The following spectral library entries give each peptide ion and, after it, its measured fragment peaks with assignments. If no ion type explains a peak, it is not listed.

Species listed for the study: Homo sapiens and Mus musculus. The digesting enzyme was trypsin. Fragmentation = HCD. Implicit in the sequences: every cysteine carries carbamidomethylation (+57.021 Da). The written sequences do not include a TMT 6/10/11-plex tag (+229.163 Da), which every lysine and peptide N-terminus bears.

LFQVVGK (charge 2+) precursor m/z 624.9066
120.080 8 imm(F)
230.169 100 intact tag
276.133 7 internal FQ
315.259 30 a1
343.254 54 b1
375.201 4 internal FQV
376.275 31 y1
433.297 37 y2
462.327 8 a2
490.324 22 b2
532.364 32 y3
590.388 9 a3
616.394 14 prec-17^2
618.381 34 b3
631.432 25 y4
689.455 7 a4
717.450 23 b4
742.463 7 y5-17
759.491 18 y5
816.514 15 b5
873.540 5 b6
906.557 35 y6
Assignment confidence: 0.99

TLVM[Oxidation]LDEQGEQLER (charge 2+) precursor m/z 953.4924
158.091 3 y1-17
175.118 24 y1
230.170 47 intact tag
287.135 2 y2-17
303.222 11 a1
304.164 3 y2
315.130 6 internal EQG
331.218 37 b1
400.218 2 y3-17
416.307 11 a2
417.247 3 y3
426.290 5 b2-18
444.301 37 b2
515.375 27 a3
527.291 2 y4-18
528.278 2 y4-17
543.370 30 b3
545.303 13 y4
626.407 12 b4-64
674.339 2 y5
690.401 4 b4
731.367 4 y6
739.488 4 b5-64
842.398 3 y7-17
854.516 17 b6-64
859.425 10 y7
918.514 3 b6
921.491 100 prec-64^2
970.450 3 y8-18
971.441 2 y8-17
983.557 6 b7-64
988.466 33 y8
1047.556 2 b7
1103.495 8 y9
1216.578 10 y10
1297.676 5 b10-64
1299.612 22 y11-64
1511.767 11 y13-64
Assignment confidence: 0.99

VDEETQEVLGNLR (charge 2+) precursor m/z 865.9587
112.086 3 imm(R-17)
157.107 3 y1-18
158.092 8 y1-17
172.071 6 internal GN
175.119 49 y1
230.114 6 internal TQ
230.170 100 intact tag
245.076 5 internal DE
258.108 8 internal QE
271.176 10 y2-17
285.156 10 internal LGN
288.202 9 y2
301.243 37 a1
329.238 31 b1
357.176 3 internal QEV
359.156 7 internal ETQ
374.118 4 internal DEE
385.218 14 y3-17
402.248 6 y3
442.240 7 y4-17
444.265 76 b2
459.261 16 y4
545.312 9 a3
555.321 8 y5-17
572.350 12 y5
573.307 25 b3
671.417 29 y6
674.354 14 a4
702.349 42 b4
775.398 5 a5
785.385 8 b5-18
800.462 12 y7
803.395 24 b5
856.947 20 prec-18^2
903.462 5 a6
911.500 4 y8-17
913.438 6 b6-18
928.518 11 y8
931.451 26 b6
1029.561 25 y9
1032.500 12 a7
1042.491 5 b7-18
1043.461 4 b7-17
1060.493 62 b7
1131.571 5 a8
1141.564 6 b8-18
1158.602 23 y10
1159.568 33 b8
1244.646 3 a9
1269.644 6 y11-18
1270.623 5 y11-17
1272.645 10 b9
1287.645 46 y11
1385.663 6 y12-17
1402.671 38 y12
1443.699 6 b11
Assignment confidence: 0.99